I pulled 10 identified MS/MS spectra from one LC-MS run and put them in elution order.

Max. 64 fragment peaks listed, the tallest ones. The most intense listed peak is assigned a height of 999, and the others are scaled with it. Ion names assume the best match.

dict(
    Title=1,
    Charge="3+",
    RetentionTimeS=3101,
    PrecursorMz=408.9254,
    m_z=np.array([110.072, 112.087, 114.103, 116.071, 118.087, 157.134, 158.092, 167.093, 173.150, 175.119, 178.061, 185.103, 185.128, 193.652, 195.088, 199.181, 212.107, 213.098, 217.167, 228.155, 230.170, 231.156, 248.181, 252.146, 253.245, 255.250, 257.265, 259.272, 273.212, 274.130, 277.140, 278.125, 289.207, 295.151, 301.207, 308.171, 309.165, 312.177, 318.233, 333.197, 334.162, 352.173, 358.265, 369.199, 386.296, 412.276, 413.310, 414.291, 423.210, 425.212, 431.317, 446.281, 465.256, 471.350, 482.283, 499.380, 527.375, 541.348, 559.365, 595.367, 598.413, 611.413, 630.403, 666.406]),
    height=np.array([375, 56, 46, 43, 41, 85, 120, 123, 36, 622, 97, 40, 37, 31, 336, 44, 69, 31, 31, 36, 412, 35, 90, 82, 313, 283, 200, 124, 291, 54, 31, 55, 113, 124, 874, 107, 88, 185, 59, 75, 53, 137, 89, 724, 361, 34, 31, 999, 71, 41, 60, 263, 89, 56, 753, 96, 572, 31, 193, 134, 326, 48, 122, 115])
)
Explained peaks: immonium H (110.072); immonium R-NH3 (112.087); y1-NH3 (158.092); y1 (175.119); y3 2+ (185.103); tag ion (230.170); a1 (289.207); y2-NH3 (295.151); int. LGH (308.171); y2 (312.177); y3-NH3 (352.173); y3 (369.199); y4-NH3 (465.256); y4 (482.283); y5 (595.367); b4 (630.403)
Rank 1: (tmt)-SVITILGHR
Certainty: fairly confident

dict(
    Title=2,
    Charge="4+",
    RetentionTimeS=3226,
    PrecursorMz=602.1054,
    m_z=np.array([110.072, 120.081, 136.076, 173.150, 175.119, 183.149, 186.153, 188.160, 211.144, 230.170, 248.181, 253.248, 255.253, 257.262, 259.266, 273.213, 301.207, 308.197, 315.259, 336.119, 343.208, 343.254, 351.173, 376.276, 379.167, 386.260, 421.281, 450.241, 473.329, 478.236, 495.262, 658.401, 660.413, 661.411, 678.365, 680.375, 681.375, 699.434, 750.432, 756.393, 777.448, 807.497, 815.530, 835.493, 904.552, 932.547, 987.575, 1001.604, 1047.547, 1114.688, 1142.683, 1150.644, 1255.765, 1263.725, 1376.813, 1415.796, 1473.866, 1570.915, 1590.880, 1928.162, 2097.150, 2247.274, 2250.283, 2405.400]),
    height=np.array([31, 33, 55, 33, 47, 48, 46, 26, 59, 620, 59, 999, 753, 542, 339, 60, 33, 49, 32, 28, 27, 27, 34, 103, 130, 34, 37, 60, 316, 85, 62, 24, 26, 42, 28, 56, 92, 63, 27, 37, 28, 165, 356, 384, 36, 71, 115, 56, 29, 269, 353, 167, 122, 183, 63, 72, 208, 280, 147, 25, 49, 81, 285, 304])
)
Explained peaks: immonium Y (136.076); tag ion (230.170); int. PPI (308.197); int. YGD (336.119); int. VSR (343.208); a1 (351.173); y1 (376.276); b1 (379.167); int. PPII (421.281); a2 (450.241); y2 (473.329); b2 (478.236); y4-NH3 (699.434); y12-NH3 2+ (777.448); a3 (807.497); y5 (815.530); b3 (835.493); a4 (904.552); b4 (932.547); y7 (987.575); a6 (1114.688); b6 (1142.683); y8 (1150.644); b7 (1255.765); y9 (1263.725); y10 (1376.813); y11 (1473.866); y12 (1570.915); b10 (1590.880); y13 (1928.162); parent (2405.400)
Rank 1: [+229.1629]-C[+45.9877]VK[+229.1629]PPIIYGDVSRPK[+229.1629]
Certainty: fairly confident

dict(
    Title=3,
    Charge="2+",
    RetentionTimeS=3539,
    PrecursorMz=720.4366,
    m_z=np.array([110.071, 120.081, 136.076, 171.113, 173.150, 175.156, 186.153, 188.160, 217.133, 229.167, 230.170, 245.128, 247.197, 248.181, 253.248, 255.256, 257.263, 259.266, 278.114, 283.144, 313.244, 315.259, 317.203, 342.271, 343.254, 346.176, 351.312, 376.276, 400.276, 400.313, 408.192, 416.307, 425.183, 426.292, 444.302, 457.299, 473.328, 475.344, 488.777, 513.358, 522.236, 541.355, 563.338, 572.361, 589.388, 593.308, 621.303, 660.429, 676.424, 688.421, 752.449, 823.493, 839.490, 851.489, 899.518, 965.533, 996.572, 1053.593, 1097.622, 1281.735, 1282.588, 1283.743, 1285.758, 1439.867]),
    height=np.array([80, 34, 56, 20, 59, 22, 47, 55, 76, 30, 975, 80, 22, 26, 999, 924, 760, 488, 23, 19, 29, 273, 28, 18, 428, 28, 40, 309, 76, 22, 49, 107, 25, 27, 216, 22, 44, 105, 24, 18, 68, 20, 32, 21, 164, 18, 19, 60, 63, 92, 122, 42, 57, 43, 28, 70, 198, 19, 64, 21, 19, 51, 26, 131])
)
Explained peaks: immonium F (120.081); immonium Y (136.076); tag ion (230.170); a1 (315.259); b1 (343.254); int. TPF (346.176); y1 (376.276); int. PFY (408.192); a2 (416.307); int. FYN (425.183); b2-H2O (426.292); b2 (444.302); y2 (475.344); a3 (513.358); int. PFYN (522.236); b3 (541.355); y3-NH3 (572.361); y3 (589.388); int. PFYNV (621.303); a4 (660.429); b4 (688.421); y4 (752.449); a5 (823.493); b5 (851.489); y5 (899.518); b6 (965.533); y6 (996.572); y7 (1097.622); parent (1439.867)
Rank 1: (tmt)-LTPFYNVK(tmt)
Certainty: confident

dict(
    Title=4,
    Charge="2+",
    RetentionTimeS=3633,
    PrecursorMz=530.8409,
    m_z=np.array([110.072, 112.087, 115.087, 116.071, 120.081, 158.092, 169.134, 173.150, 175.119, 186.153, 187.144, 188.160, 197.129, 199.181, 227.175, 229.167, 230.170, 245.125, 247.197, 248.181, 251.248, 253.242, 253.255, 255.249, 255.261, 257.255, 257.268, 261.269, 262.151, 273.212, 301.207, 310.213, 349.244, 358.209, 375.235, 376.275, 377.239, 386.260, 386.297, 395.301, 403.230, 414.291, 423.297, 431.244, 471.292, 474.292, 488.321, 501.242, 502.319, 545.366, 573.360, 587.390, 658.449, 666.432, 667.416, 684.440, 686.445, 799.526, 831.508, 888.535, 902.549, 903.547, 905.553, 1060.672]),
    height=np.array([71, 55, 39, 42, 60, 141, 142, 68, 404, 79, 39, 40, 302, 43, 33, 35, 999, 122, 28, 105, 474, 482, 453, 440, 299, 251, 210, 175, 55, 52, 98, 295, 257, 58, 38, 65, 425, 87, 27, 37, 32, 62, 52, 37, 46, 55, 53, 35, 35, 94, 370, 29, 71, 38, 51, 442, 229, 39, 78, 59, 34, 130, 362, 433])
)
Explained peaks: immonium R-NH3 (112.087); immonium F (120.081); y1-NH3 (158.092); y1 (175.119); tag ion (230.170); y2-NH3 (245.125); y2 (262.151); int. PVL (310.213); a1 (349.244); y3-NH3 (358.209); y3 (375.235); b1 (377.239); int. PVLL (423.297); y4-NH3 (471.292); b2 (474.292); y4 (488.321); a3 (545.366); b3 (573.360); y5 (587.390); a4 (658.449); y6-H2O (666.432); y6-NH3 (667.416); y6 (684.440); b4 (686.445); b5 (799.526); parent (1060.672)
Rank 1: (tmt)-FPVLLSR
Certainty: confident

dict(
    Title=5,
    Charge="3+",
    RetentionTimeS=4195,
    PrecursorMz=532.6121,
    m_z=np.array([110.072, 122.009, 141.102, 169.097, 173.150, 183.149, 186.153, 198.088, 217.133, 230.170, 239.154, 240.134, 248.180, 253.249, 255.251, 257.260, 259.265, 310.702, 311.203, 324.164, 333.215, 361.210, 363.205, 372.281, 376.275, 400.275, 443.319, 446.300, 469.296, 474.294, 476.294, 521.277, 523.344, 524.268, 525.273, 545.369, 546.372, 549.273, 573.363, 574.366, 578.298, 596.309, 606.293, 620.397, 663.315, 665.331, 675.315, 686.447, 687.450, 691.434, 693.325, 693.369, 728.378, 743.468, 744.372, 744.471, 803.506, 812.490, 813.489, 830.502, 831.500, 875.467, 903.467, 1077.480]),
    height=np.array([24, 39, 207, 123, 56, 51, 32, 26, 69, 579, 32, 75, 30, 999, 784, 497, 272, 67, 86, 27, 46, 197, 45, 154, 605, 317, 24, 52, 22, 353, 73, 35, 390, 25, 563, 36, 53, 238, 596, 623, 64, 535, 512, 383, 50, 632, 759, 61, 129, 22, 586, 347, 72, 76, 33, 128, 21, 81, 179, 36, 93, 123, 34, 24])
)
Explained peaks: tag ion (230.170); a2 (372.281); y1 (376.275); b2 (400.275); a3 (521.277); y2 (525.273); b3 (549.273); y3-H2O (578.298); y3 (596.309); b4 (606.293); a5 (665.331); b5-H2O (675.315); b5 (693.325); y4 (693.369); a7 (875.467); b7 (903.467)
Rank 1: [+229.1629]-GLC[+45.9877]GSPLPAC[+45.9877]K[+229.1629]
Certainty: fairly confident
Probably mixed in: (tmt)-MLVIGSAAPFK(tmt), charge 3, m/z 531.33; its peaks: b2 (474.294); y2 (523.344); b3 (573.363); y3 (620.397); b4 (686.447); y4 (691.434); b5 (743.468); b6 (830.502)

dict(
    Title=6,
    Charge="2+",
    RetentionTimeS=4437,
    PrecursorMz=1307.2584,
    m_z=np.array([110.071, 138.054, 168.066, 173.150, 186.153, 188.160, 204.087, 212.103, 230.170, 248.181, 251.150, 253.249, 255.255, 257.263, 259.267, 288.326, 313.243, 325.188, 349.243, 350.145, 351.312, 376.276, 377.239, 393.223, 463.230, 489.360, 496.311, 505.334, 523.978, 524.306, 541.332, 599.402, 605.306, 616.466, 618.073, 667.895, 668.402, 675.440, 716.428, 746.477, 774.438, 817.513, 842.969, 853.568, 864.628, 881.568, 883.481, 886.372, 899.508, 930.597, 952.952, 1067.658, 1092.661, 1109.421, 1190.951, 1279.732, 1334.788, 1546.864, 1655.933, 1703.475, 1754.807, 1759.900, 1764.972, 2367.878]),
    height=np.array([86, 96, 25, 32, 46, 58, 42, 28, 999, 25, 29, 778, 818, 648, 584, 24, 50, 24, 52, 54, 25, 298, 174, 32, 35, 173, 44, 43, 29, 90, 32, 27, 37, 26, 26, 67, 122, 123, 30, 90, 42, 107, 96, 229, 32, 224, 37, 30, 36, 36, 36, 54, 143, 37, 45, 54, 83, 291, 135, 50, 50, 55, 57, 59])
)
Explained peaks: immonium H (110.071); tag ion (230.170); int. PNL (325.188); a1 (349.243); int. PDH (350.145); y1 (376.276); b1 (377.239); int. HLAA (393.223); int. PDHL (463.230); y2 (489.360); a2 (496.311); b2 (524.306); int. PDHLAA (605.306); y3 (675.440); b8 2+ (716.428); y4 (746.477); y5 (817.513); a3 (853.568); b3 (881.568); y6 (930.597); y7 (1067.658); b5 (1092.661); y9 (1279.732); b7 (1334.788); b9 (1546.864)
Rank 1: (tmt)-FFK(tmt)PNLEPDHLAAWLK(tmt)
Certainty: confident

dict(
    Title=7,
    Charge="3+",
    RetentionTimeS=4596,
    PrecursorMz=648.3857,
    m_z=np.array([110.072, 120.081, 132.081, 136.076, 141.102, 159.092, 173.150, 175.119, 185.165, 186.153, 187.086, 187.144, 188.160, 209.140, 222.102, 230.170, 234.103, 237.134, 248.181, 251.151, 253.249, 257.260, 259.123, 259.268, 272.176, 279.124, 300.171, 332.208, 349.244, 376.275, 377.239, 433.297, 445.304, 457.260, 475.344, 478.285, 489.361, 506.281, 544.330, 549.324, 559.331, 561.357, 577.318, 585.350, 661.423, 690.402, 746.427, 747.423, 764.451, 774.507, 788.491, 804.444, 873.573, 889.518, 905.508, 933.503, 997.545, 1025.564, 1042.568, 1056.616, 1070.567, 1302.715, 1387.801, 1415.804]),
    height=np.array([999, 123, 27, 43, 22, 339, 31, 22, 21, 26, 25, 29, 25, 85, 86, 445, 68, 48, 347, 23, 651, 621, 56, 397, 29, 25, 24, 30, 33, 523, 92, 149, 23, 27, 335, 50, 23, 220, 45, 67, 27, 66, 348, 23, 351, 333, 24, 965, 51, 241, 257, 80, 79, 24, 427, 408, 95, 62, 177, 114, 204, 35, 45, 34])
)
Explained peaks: immonium H (110.072); immonium F (120.081); immonium W (159.092); int. HV-CO (209.140); tag ion (230.170); int. HV (237.134); int. IW-CO (272.176); int. IW (300.171); a1 (349.244); y1 (376.275); b1 (377.239); y2 (475.344); a2 (478.285); b2 (506.281); a3 (549.324); b3 (577.318); y3 (661.423); b4 (690.402); b5 (747.423); y4 (774.507); y5 (873.573); a6 (905.508); b6 (933.503); a7 (1042.568); b7 (1070.567)
Rank 1: (tmt)-FEALGWHVIWVK(tmt)
Certainty: confident

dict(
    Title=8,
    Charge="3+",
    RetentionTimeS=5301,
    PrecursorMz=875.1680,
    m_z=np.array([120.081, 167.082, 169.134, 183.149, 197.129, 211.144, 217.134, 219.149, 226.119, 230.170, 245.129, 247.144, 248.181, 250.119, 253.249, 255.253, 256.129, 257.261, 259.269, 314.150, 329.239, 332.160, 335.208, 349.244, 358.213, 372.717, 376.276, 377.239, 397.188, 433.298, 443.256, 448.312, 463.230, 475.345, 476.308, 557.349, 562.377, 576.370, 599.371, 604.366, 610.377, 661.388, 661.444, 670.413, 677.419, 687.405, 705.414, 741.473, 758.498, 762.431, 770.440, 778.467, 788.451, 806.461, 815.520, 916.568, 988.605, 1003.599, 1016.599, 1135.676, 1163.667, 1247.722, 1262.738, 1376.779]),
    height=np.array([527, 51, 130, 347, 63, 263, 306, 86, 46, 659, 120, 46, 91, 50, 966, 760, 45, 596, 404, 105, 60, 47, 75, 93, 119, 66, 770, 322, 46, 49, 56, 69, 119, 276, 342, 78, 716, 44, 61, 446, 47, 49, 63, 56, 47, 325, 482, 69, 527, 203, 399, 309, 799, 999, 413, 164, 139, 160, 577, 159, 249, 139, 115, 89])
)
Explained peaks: immonium F (120.081); int. PV-CO (169.134); int. PL-CO (183.149); int. PV (197.129); int. PL (211.144); int. PF-CO (217.134); int. FV-CO (219.149); tag ion (230.170); int. PF (245.129); int. FV (247.144); int. TGP (256.129); int. PFS-H2O (314.150); int. PFS (332.160); a1 (349.244); int. PLF (358.213); y1 (376.276); b1 (377.239); a2 (448.312); y2 (475.345); b2 (476.308); y3 (562.377); a3 (576.370); b3 (604.366); y4 (661.444); a4 (677.419); b4-H2O (687.405); b4 (705.414); y5-NH3 (741.473); y5 (758.498); a5 (778.467); b5-H2O (788.451); b5 (806.461); y6 (815.520); y7 (916.568); a7 (988.605); y8 (1003.599); b7 (1016.599); a8 (1135.676); b8 (1163.667); y10 (1247.722); b9 (1262.738); b10 (1376.779)
Rank 1: (tmt)-FVQTTPLFVNPFSTGPVSVK(tmt)
Certainty: confident

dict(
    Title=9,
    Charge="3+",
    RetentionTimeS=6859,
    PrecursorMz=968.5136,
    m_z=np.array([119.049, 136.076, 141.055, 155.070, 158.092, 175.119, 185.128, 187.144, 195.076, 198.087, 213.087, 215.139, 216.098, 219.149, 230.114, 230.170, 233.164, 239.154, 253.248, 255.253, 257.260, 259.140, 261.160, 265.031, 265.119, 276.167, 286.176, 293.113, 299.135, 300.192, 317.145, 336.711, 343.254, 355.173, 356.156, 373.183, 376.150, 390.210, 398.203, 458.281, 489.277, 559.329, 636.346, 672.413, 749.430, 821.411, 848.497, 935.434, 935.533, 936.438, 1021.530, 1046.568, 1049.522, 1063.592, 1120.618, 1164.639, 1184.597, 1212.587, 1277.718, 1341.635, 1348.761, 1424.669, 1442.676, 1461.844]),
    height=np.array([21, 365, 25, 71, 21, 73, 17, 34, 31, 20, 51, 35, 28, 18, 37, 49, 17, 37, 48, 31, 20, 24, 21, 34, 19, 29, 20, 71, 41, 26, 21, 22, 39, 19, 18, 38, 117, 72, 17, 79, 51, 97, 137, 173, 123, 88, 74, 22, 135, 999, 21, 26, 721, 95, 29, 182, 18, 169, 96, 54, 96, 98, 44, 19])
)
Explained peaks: immonium Y (136.076); y1-NH3 (158.092); y1 (175.119); int. LA (185.128); int. TL-CO (187.144); int. QS-H2O (198.087); int. TL (215.139); int. QS (216.098); int. TQ (230.114); tag ion (230.170); int. IF-CO (233.164); y2-NH3 (259.140); int. IF (261.160); int. C[+45.9877]D (265.031); int. YE-CO (265.119); y2 (276.167); int. TLA (286.176); int. YE (293.113); int. TQS-H2O (299.135); int. SVI (300.192); int. TQS (317.145); b1 (343.254); y3-NH3 (373.183); y3 (390.210); b2 (458.281); y4 (489.277); b3 (559.329); y5 (636.346); b4 (672.413); y6 (749.430); b5 (821.411); y7 (848.497); y8 (935.533); b6 (936.438); a7 (1021.530); y9-NH3 (1046.568); b7 (1049.522); y9 (1063.592); y10 (1164.639); a8 (1184.597); b8 (1212.587); y11 (1277.718); b9 (1341.635); y12 (1348.761); b10-H2O (1424.669); b10 (1442.676); y13 (1461.844)
Rank 1: [+229.1629]-LDTLC[+45.9877]DLYETLAITQSVIFVNTR
Certainty: fairly confident

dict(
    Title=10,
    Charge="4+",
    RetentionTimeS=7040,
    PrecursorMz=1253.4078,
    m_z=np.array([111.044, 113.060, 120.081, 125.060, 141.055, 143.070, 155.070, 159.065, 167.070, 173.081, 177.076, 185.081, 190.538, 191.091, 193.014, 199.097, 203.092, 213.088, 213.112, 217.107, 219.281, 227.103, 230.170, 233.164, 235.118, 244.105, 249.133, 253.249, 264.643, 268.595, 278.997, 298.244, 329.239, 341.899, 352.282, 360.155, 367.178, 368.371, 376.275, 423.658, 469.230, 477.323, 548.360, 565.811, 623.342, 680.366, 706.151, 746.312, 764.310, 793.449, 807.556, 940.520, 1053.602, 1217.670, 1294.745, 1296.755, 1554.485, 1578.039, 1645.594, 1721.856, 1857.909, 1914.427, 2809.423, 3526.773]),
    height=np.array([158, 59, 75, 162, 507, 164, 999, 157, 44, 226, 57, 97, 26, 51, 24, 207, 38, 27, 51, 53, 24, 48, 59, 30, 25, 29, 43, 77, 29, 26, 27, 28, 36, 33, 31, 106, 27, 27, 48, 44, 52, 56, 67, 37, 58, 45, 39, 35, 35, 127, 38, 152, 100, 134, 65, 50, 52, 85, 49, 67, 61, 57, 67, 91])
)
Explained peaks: immonium F (120.081); tag ion (230.170); b1 (329.239); y1 (376.275); y2 (477.323); y3 (548.360); b3 (623.342); b4 (680.366); b5 (793.449); b6 (940.520); b7 (1053.602); y9 (1217.670); b9 (1294.745)
Rank 1: (tmt)-VYMGLFLLQPEIESLFETLQPDFIVTDMFFPWTADVATK(tmt)
Certainty: fairly confident

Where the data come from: Organism: Lathyrus oleraceus subsp. oleraceus. Conditions of this sample: material: seed protein isolate. Proteolysis was carried out with trypsin. Instrument | Q Exactive.